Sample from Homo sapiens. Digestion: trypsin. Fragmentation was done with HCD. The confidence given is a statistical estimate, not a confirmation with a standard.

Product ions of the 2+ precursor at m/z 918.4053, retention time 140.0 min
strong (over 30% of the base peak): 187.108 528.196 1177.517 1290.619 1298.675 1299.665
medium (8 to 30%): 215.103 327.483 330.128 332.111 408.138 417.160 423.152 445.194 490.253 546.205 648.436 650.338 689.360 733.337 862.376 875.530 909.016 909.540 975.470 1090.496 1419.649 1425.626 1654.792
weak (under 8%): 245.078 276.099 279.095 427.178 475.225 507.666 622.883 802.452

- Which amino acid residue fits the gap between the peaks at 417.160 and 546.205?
  Gap of 129.045 observed, consistent with residue mass 129.043 for glutamate (E).

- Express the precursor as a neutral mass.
  Neutral mass: 1834.796 Da; formula: (m/z − 1.00728) × 2.

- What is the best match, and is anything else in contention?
  DVDSEISDLENEVEN[+0.9840]K
P(correct): 0.90
Not ruled out: DVDSEISDLEN[+0.9840]EVENK (prob. 0.05)
The doubt is over which residue is modified.

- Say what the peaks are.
    187.108 a2+
  215.103 b2+
  245.078 EN[+0.9840] internal
  330.128 b3+
  332.111 DSE internal
  417.160 b4+
  445.194 DSEI internal
  490.253 y4+
  528.196 b5-H2O+
  546.205 b5+
  733.337 y6+
  862.376 y7+
  975.470 y8+
  1090.496 y9+
  1177.517 y10+
  1290.619 y11+
  1419.649 y12+

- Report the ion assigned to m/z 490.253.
  Ion: y4+. m/z: 490.253. Corresponds to the last 4 residues (VENK), charge 1+.

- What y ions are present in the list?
  y4, y6, y7, y8, y9, y10, y11 and y12.

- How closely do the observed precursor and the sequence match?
  From the calculated m/z, 918.4051, an error of +0.2 ppm follows.